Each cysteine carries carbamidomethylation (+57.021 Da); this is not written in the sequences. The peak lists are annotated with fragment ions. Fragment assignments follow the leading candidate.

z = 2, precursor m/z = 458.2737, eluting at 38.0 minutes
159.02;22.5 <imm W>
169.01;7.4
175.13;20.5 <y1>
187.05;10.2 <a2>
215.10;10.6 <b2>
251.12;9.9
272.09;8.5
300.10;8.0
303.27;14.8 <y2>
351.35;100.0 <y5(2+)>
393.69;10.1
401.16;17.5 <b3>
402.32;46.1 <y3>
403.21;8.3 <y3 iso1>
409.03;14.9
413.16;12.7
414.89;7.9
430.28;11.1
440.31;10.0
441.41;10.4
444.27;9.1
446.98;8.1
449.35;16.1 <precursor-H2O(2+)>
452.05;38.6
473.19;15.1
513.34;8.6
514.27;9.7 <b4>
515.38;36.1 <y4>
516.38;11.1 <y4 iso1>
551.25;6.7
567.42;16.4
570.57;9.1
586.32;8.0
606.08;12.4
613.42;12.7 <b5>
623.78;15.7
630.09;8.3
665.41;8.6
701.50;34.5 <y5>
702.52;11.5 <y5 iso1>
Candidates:
- VDWLVKR | very strong
PTMs: none | Molecular formula: C43H70N12O10 | Matched intensity: 58% | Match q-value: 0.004 | Species: Cutibacterium granulosum | Residues the ladder does not order: V1-D2

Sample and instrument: The specimen is from Cutibacterium granulosum DSM 20700. Protease for the digest: trypsin. Acquired on Orbitrap Fusion Lumos with CID. Low-resolution MS/MS; allow 0.5 m/z on fragment masses.